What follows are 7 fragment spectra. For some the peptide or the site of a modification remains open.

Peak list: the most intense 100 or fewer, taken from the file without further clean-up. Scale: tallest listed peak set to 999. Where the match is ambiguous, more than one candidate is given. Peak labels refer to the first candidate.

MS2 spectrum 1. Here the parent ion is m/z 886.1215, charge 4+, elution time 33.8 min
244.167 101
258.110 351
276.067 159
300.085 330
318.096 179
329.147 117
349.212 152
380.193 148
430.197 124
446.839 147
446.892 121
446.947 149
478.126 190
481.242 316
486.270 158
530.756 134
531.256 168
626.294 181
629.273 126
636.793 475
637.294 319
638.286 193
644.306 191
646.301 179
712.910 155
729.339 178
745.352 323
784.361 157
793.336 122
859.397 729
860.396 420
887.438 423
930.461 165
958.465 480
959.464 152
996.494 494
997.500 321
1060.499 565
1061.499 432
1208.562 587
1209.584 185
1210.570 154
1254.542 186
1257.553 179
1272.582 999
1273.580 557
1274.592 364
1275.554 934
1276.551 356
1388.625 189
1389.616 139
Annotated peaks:
* 349.212 = y3
* 486.270 = y4
* 646.301 = y5
* 793.336 = y6
* 1060.499 = y9
* 530.756 = y9 2+
* 1272.582 = y11
* 636.793 = y11 2+
* 380.193 = b3
* 481.242 = b4
* 644.306 = b5
* 745.352 = b6
* 859.397 = b8
* 430.197 = b8 2+
* 958.465 = b9
* 1275.554 = b12
* 638.286 = b12 2+
* 1388.625 = b13
* 629.273 = y5-NH3
* 729.339 = y6-CH4SO
* 996.494 = y9-CH4SO
* 626.294 = b5-H2O
* 784.361 = b7-H2O
* 1257.553 = b12-H2O
* 258.110 = internal GEA
* 276.067 = internal DC[Carbamidomethyl]
* 300.085 = internal DSD-H2O
* 318.096 = internal DSD
* 329.147 = internal GGVD
* 478.126 = internal SDC[Carbamidomethyl]D
* 531.256 = y9 2+ isotope
* 637.294 = y11 2+ isotope
* 860.396 = b8 isotope
* 959.464 = b9 isotope
* 997.500 = y9-CH4SO isotope
* 1061.499 = y9 isotope
* 1273.580 = y11 isotope
* 1274.592 = y11 2nd isotope
* 1276.551 = b12 isotope
* 1389.616 = b13 isotope
Ranked matches:
1) IEHTYTGGVDSDLGEAM[Oxidation]SDC[Carbamidomethyl]DPDGPLM[Oxidation]C[Carbamidomethyl]HTTK | fairly high
Mods: oxidation on M17, carbamidomethylation on C20, oxidation on M27 and carbamidomethylation on C28
Calculated monoisotopic mass: 3540.4426 Da
Matched intensity: 84%
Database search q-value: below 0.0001
Order not fixed by the main ion series: I1-H3, D10-D12, G14-D21, P22-D23, G24-L26, T30-K32

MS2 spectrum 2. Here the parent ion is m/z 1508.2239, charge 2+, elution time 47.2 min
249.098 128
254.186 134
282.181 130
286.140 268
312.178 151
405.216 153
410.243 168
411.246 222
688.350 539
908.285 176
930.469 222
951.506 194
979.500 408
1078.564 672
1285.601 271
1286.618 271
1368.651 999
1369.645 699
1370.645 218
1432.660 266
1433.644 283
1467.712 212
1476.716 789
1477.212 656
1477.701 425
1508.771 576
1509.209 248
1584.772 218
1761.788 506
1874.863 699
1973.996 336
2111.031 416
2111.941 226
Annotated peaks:
* 312.178 = y2
* 411.246 = y3
* 688.350 = y5
* 930.469 = y7
* 1285.601 = y10
* 1432.660 = y11
* 286.140 = b3
* 979.500 = b9
* 1078.564 = b10
* 1368.651 = y11-CH4SO
* 951.506 = a9
* 282.181 = internal PAI
* 410.243 = internal PAIQ
* 1369.645 = y11-CH4SO isotope
* 1370.645 = y11-CH4SO 2nd isotope
Ranked matches:
1) GLDFPAIQHVINYDM[Oxidation]PEEIENYVHR | fairly high
Mods: oxidation on M15
Calculated monoisotopic mass: 3014.4233 Da
Matched intensity: 46%
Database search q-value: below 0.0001
Order not fixed by the main ion series: G1-D3, F4-H9, I11-D14, P16-E18, I19-E20, N21-Y22, H24-R25

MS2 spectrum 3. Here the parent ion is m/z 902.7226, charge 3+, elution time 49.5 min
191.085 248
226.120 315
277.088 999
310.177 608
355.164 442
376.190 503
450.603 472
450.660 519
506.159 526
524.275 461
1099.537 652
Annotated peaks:
* 310.177 = y2
* 524.275 = y4
* 1099.537 = y9
* 277.088 = b2
* 506.159 = b4
* 226.120 = internal PQ
* 355.164 = internal PQE
* 376.190 = internal FLD
Ranked matches:
1) M[Oxidation]ENDPQEAESEM[Oxidation]ALDAEFLDVYK | low

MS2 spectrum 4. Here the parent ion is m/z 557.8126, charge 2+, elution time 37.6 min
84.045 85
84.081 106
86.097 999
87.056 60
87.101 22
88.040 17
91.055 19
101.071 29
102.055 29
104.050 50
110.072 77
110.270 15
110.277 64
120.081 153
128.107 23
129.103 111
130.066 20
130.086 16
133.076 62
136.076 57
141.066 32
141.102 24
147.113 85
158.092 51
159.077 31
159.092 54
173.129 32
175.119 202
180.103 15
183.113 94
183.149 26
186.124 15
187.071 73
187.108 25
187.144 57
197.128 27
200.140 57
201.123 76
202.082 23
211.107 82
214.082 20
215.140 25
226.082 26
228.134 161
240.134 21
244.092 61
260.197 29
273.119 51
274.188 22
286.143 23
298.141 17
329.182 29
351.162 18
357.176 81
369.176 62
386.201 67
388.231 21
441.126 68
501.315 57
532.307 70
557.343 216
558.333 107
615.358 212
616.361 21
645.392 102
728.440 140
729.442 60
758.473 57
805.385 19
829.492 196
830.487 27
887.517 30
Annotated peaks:
* 175.119 = y1
* 274.188 = y2
* 388.231 = y3
* 501.315 = y4
* 615.358 = y5
* 728.440 = y6
* 829.492 = y7
* 187.071 = b2
* 286.143 = b3
* 158.092 = y1-NH3
* 369.176 = b4-H2O
* 159.077 = a2
* 173.129 = internal VT-CO
* 183.113 = internal VT-H2O
* 187.144 = internal TI-CO
* 197.128 = internal TI-H2O
* 200.140 = internal IN-CO
* 201.123 = internal VT
* 215.140 = internal TI
* 228.134 = internal IN
* 329.182 = internal TIN
* 86.097 = immonium L/I
* 87.056 = immonium N
* 88.040 = immonium D
* 87.101 = immonium L/I isotope
* 616.361 = y5 isotope
* 729.442 = y6 isotope
Ranked matches:
1) ADVTINLNVR | high
Mods: none
Calculated monoisotopic mass: 1113.6142 Da
Matched intensity: 54%
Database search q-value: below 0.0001
Order not fixed by the main ion series: A1-D2

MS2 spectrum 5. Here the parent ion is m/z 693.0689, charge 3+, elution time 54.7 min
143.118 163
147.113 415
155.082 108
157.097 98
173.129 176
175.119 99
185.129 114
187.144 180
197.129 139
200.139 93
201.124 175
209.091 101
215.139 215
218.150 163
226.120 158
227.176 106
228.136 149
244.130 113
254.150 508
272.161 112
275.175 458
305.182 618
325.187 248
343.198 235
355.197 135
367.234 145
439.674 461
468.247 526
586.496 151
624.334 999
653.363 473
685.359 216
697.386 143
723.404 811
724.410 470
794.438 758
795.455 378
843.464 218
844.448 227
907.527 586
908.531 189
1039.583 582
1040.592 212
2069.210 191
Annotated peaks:
* 147.113 = y1
* 218.150 = y2
* 305.182 = y3
* 468.247 = y4
* 624.334 = y6
* 723.404 = y7
* 794.438 = y8
* 907.527 = y9
* 244.130 = b2
* 343.198 = b3
* 843.464 = b9
* 200.139 = y2-H2O
* 201.124 = y2-NH3
* 226.120 = b2-H2O
* 325.187 = b3-H2O
* 697.386 = b7-H2O
* 1039.583 = b11-H2O
* 157.097 = internal VG
* 185.129 = internal LA
* 187.144 = internal LT-CO
* 197.129 = internal LT-H2O
* 215.139 = internal LT
* 227.176 = internal LL
* 228.136 = internal VAG
* 254.150 = internal VTA-H2O
* 272.161 = internal VTA
* 724.410 = y7 isotope
* 908.531 = y9 isotope
* 1040.592 = b11-H2O isotope
Ranked matches:
1) DKVTATVAGLTLLAVGVYSAK | high
Mods: none
Calculated monoisotopic mass: 2076.1831 Da
Matched intensity: 73%
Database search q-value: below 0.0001
Order not fixed by the main ion series: D1-K2, T4-G9, L10-L12, G16-V17

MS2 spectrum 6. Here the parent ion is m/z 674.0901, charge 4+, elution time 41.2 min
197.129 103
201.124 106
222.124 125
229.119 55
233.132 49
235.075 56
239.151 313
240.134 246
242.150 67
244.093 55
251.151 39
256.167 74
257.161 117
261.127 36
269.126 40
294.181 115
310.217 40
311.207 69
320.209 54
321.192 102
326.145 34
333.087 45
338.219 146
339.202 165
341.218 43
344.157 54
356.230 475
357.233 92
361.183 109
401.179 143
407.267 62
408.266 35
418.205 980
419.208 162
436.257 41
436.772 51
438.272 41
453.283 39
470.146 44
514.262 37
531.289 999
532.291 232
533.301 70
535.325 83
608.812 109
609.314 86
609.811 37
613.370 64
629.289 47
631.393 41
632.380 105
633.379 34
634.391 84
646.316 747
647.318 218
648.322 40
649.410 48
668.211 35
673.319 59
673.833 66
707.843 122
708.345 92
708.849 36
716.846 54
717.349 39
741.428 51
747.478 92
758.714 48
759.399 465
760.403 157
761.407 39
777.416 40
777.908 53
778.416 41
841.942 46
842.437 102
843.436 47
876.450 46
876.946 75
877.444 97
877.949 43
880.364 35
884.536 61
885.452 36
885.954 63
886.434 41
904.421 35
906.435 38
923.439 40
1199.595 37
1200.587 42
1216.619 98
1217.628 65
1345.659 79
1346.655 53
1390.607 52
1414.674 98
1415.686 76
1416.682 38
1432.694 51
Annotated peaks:
* 361.183 = y3
* 418.205 = y4
* 531.289 = y5
* 646.316 = y6
* 759.399 = y7
* 906.435 = y8
* 257.161 = b2
* 356.230 = b3
* 453.283 = b4
* 649.410 = b6
* 344.157 = y3-NH3
* 401.179 = y4-NH3
* 514.262 = y5-NH3
* 629.289 = y6-NH3
* 239.151 = b2-H2O
* 240.134 = b2-NH3
* 338.219 = b3-H2O
* 339.202 = b3-NH3
* 436.257 = b4-NH3
* 631.393 = b6-H2O
* 632.380 = b6-NH3
* 436.772 = b8-H2O 2+
* 777.416 = b14-H2O 2+
* 777.908 = b14-NH3 2+
* 841.942 = b15-H2O 2+
* 842.437 = b15-NH3 2+
* 885.452 = b16-H2O 2+
* 885.954 = b16-NH3 2+
* 197.129 = internal VP
* 201.124 = internal LD-CO
* 229.119 = internal LD
* 233.132 = internal M[Oxidation]L-CO
* 235.075 = internal SM[Oxidation]
* 242.150 = internal LQ
* 244.093 = internal GGE
* 251.151 = internal LH
* 261.127 = internal M[Oxidation]L
* 294.181 = internal VPP
* 333.087 = internal C[Carbamidomethyl]GD
* 341.218 = internal VLQ
* 407.267 = internal PPVL
* 438.272 = internal PVLQ
* 470.146 = internal HC[Carbamidomethyl]GD
* 535.325 = internal PPVLQ
* 634.391 = internal PPVLQV
* 357.233 = b3 isotope
* 408.266 = internal PPVL isotope
* 419.208 = y4 isotope
* 532.291 = y5 isotope
* 633.379 = b6-NH3 isotope
* 647.318 = y6 isotope
* 648.322 = y6 2nd isotope
* 760.403 = y7 isotope
* 761.407 = y7 2nd isotope
* 778.416 = b14-NH3 2+ isotope
Ranked matches:
1) QKVPPVLQVLHC[Carbamidomethyl]GDESM[Oxidation]LDIGGER | fairly high
Mods: carbamidomethylation on C12 and oxidation on M17
Calculated monoisotopic mass: 2692.3313 Da
Matched intensity: 74%
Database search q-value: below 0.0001
Order not fixed by the main ion series: Q1-K2, P5-V6, L7-S16, G22-R24

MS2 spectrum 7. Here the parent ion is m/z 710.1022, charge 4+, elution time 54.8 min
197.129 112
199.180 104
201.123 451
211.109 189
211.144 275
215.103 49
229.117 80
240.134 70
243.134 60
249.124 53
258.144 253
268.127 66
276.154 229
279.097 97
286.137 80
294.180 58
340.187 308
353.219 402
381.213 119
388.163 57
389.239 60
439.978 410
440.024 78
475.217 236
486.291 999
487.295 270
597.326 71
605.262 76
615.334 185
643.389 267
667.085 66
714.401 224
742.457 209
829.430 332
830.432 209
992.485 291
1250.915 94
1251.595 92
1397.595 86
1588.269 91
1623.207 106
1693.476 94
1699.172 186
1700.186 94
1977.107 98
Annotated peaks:
* 276.154 = y2
* 389.239 = y3
* 486.291 = y4
* 615.334 = y5
* 714.401 = y6
* 829.430 = y7
* 992.485 = y8
* 229.117 = b2
* 286.137 = b3
* 597.326 = y5-H2O
* 211.109 = b2-H2O
* 268.127 = b3-H2O
* 381.213 = b4-H2O
* 201.123 = a2
* 258.144 = a3
* 197.129 = internal VP
* 211.144 = internal PL
* 215.103 = internal DV
* 243.134 = internal IE
* 279.097 = internal YD
* 340.187 = internal EPL
* 388.163 = internal YSH
* 475.217 = internal PVYD
* 487.295 = y4 isotope
* 830.432 = y7 isotope
Ranked matches:
1) EVGIEFM[Oxidation]DLYSHLVPVYDVEPLEK | fairly high
Mods: oxidation on M7
Calculated monoisotopic mass: 2836.3881 Da
Matched intensity: 66%
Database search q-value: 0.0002
Order not fixed by the main ion series: E1-V2, I4-V16, E23-K24

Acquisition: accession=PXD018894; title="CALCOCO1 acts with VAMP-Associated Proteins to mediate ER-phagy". The biological material was derived from Homo sapiens. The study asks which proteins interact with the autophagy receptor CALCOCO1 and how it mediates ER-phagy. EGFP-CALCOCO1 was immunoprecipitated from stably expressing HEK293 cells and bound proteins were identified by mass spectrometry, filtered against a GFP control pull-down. Recorded for this sample: strain: Flp-In T-REx HEK293; material: cell lysate; genotype: stable expression of EGFP-CALCOCO1; treatment: bait: EGFP-CALCOCO1; extract: GFP immunoprecipitate. Digestion was done with trypsin. Instrument: Q Exactive; fragmentation: HCD.